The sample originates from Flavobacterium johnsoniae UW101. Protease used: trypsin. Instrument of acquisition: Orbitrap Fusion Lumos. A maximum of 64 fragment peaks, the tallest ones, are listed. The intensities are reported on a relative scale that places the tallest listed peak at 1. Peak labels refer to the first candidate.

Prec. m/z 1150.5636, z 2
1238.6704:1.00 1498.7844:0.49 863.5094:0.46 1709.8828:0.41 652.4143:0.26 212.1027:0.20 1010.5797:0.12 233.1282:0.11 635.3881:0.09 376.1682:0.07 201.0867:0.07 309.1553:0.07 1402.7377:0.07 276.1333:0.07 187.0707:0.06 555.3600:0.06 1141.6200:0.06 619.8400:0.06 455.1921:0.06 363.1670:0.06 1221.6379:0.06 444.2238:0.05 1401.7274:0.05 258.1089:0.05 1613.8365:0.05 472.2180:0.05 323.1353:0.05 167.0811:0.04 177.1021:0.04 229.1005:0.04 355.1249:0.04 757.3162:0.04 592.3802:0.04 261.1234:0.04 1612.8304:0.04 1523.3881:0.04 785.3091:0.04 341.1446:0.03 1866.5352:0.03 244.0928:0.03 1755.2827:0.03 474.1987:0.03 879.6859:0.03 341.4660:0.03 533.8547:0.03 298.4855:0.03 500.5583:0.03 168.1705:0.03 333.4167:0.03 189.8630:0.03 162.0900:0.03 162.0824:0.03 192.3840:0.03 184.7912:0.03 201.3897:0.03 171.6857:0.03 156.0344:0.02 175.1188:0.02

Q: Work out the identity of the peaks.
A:
y1+ +R: 175.1188
y5+: 555.3600
y6+ +P: 652.4143
y8+ +PN: 863.5094
y9+ +F: 1010.5797
y10+ +M: 1141.6200
y11+ +P: 1238.6704
y11++: 619.8400
y12+ +Y: 1401.7274
y13+ +P: 1498.7844
y14+ +N: 1612.8304
y15+ +P: 1709.8828
b2+ +GE: 187.0707
b3+ +G: 244.0928
y6-NH3+: 635.3881
y11-NH3+: 1221.6379
b8-NH3+: 785.3091
internal AE: 201.0867
internal PN: 212.1027
internal PM: 229.1005
internal PY-CO: 233.1282
internal PY: 261.1234
internal GFA: 276.1333
internal PNP: 309.1553
internal EPN-H2O: 323.1353
internal EPN: 341.1446
internal PMF: 376.1682
internal PNPY: 472.2180
y12+ iso1: 1402.7377
y14+ iso1: 1613.8365

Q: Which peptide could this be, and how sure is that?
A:
  GEGFAEPNPYPMFPNPPGLLR | very strong

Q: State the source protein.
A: Luciferase family protein (Fjoh_3196, A5FF09), residues 151 to 171.

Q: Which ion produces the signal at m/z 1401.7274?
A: The peak at m/z 1401.7274 is y12+: the last 12 residues (YPMFPNPPGLLR), charge 1+.